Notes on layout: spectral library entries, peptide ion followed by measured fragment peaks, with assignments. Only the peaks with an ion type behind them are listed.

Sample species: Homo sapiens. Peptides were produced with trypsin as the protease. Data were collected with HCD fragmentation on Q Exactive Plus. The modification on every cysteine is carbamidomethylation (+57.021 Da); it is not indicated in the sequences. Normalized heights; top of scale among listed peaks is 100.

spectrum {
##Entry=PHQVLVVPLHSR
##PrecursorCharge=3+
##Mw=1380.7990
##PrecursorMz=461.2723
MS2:
110.071 : 14.4 [Imm-H]
112.086 : 2.0 [Imm-R-NH3]
158.092 : 2.4 [y1-NH3]
175.119 : 17.5 [y1]
200.108 : 5.3 [y3++]
207.124 : 2.4 [a2]
235.119 : 16.6 [b2]
256.649 : 2.2 [y4++]
262.152 : 4.3 [y2]
288.168 : 5.4 [b5++]
305.178 : 31.7 [y5++]
354.713 : 9.1 [y6++]
363.178 : 15.2 [b3]
382.181 : 2.7 [y3-NH3]
399.210 : 17.1 [y3]
444.232 : 4.9 [b4-H2O]
512.289 : 11.0 [y4]
575.327 : 28.3 [b5]
591.340 : 2.4 [y5-H2O]
592.321 : 3.7 [y5-NH3]
609.346 : 100.0 [y5]
674.399 : 28.9 [b6]
708.422 : 18.1 [y6]
773.465 : 4.3 [b7]
807.488 : 5.5 [y7]
920.561 : 2.6 [y8]
}
Match confidence: 99%

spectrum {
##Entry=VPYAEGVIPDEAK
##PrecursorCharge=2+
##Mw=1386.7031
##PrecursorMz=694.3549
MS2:
129.102 : 19.8 [y1-H2O]
130.086 : 6.8 [y1-NH3]
136.076 : 31.7 [Imm-Y]
147.113 : 12.7 [y1]
169.134 : 37.9 [a2]
197.129 : 41.4 [b2]
200.141 : 3.0 [y2-H2O]
201.088 : 3.6 [int(AE)]
207.113 : 6.2 [int(YA-CO)]
213.159 : 2.8 [int(VI)]
218.149 : 17.3 [y2]
233.129 : 38.9 [int(PY-CO)]
235.108 : 5.1 [int(YA)]
258.109 : 3.4 [int(AEG)]
261.123 : 31.8 [int(PY)]
329.184 : 8.7 [y3-H2O]
332.160 : 22.5 [int(PYA)]
342.130 : 7.6 [int(PDE)]
347.193 : 11.1 [y3]
360.190 : 16.0 [b3]
364.150 : 4.3 [int(YAE)]
403.236 : 3.4 [a4]
413.168 : 9.7 [int(PDEA)]
431.230 : 12.1 [b4]
461.205 : 18.4 [int(PYAE)]
518.221 : 5.1 [int(PYAEG)]
541.257 : 7.1 [y5-H2O]
559.272 : 100.0 [y5]
589.301 : 5.5 [a6]
617.290 : 22.1 [b6]
644.824 : 84.1 [y12++]
672.351 : 32.5 [y6]
716.359 : 13.7 [b7]
771.427 : 10.5 [y7]
828.447 : 59.0 [y8]
957.486 : 41.2 [y9]
1028.525 : 61.2 [y10]
1041.532 : 3.9 [b10]
1191.589 : 49.2 [y11]
1288.652 : 4.9 [y12]
}
Match confidence: 90%

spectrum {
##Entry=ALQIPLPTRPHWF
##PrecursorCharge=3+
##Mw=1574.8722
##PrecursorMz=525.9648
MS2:
120.081 : 11.5 [Imm-F]
157.133 : 76.6 [a2]
159.092 : 14.9 [Imm-W]
183.149 : 53.6 [int(IP-CO)]
185.128 : 30.0 [b2]
211.144 : 34.4 [int(IP)]
214.155 : 45.7 [int(LQ-CO)]
242.150 : 18.3 [int(LQ)]
313.187 : 22.0 [b3]
352.166 : 7.4 [y2]
470.744 : 41.3 [y7++]
575.809 : 43.3 [y9++]
632.357 : 19.0 [y10++]
687.869 : 8.5 [y11-NH3++]
923.459 : 7.5 [y7-NH3]
940.479 : 100.0 [y7]
1053.559 : 12.2 [y8]
1150.616 : 38.2 [y9]
}
Match confidence: 99%

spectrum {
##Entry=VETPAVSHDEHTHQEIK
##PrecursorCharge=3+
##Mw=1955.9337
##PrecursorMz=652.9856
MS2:
110.071 : 14.8 [Imm-H]
129.102 : 62.9 [y1-H2O]
130.086 : 6.9 [y1-NH3]
147.113 : 13.1 [y1]
201.123 : 54.3 [a2]
229.118 : 100.0 [b2]
260.198 : 9.9 [y2]
330.166 : 10.4 [b3]
402.209 : 14.5 [b8-H2O++]
500.271 : 9.6 [y4-NH3]
511.258 : 7.7 [y8++]
543.265 : 32.4 [y14+++]
576.949 : 14.8 [y15+++]
637.299 : 8.2 [y10++]
680.814 : 18.2 [y11++]
730.343 : 13.4 [y12++]
755.401 : 6.8 [y6]
765.875 : 15.9 [y13++]
805.389 : 8.3 [y14-H2O++]
805.893 : 9.2 [y14-NH3++]
814.393 : 91.7 [y14++]
855.919 : 6.4 [y15-H2O++]
856.418 : 8.4 [y15-NH3++]
864.918 : 44.6 [y15++]
892.474 : 7.7 [y7]
929.441 : 12.6 [y16++]
1021.513 : 8.3 [y8]
1136.526 : 7.2 [y9]
1360.623 : 6.8 [y11]
}
Match confidence: 99%

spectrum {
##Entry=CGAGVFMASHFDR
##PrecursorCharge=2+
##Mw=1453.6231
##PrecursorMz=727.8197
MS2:
110.072 : 2.6 [Imm-H]
120.081 : 4.5 [Imm-F]
133.043 : 9.3 [a1]
175.119 : 17.1 [y1]
190.065 : 3.5 [a2]
218.060 : 20.9 [b2]
261.103 : 2.8 [a3]
285.156 : 3.2 [int(GAGV)]
289.096 : 33.7 [b3]
290.147 : 3.3 [y2]
346.117 : 27.1 [b4]
417.192 : 27.4 [a5]
427.179 : 2.7 [b5-H2O]
437.214 : 9.0 [y3]
445.185 : 12.9 [b5]
505.731 : 6.4 [y8++]
555.266 : 2.5 [y9++]
564.263 : 6.3 [a6]
574.267 : 9.8 [y4]
575.255 : 2.2 [y10-NH3++]
583.773 : 6.6 [y10++]
592.256 : 4.8 [b6]
619.294 : 5.5 [y11++]
647.803 : 4.9 [y12++]
661.305 : 19.5 [y5]
718.814 : 6.6 [precursor-H2O++]
732.342 : 28.8 [y6]
863.380 : 34.7 [y7]
992.449 : 4.2 [y8-H2O]
993.427 : 4.3 [y8-NH3]
1010.451 : 100.0 [y8]
1109.522 : 13.1 [y9]
1166.537 : 28.6 [y10]
1237.579 : 9.7 [y11]
}
Match confidence: 99%